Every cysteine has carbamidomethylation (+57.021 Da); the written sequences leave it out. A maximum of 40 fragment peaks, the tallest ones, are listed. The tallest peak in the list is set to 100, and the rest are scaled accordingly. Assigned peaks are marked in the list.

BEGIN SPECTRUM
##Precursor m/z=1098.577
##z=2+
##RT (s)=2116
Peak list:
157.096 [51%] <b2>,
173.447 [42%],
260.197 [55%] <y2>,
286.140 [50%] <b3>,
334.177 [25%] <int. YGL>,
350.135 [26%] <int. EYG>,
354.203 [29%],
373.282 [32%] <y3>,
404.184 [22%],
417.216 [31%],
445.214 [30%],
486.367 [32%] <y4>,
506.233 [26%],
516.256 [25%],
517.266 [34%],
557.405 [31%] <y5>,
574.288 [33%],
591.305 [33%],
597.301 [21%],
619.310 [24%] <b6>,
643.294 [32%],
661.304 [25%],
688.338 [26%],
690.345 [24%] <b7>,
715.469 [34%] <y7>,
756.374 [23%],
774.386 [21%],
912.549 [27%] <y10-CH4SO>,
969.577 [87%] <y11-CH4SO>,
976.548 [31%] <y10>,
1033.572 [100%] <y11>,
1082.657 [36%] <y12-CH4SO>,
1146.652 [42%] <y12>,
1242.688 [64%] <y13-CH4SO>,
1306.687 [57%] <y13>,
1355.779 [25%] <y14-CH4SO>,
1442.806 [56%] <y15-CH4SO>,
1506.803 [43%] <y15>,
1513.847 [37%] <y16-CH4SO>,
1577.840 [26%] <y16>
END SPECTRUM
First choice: GVEYGLASLCIGGGM[Oxidation]GTALILK
Conf.: 99%
Other contenders: none in contention
Molecular formula: C96H162N24O30S2 | Calculated monoisotopic mass: 2195.1330 Da | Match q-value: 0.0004 | Species: Fusobacterium nucleatum

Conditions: Biological source: Fusobacterium nucleatum subsp. nucleatum ATCC 23726. Sample details: strain: ATCC 23726. Protein digestion was performed with trypsin. For these measurements the instrument was Orbitrap Fusion and fragmentation was done by HCD.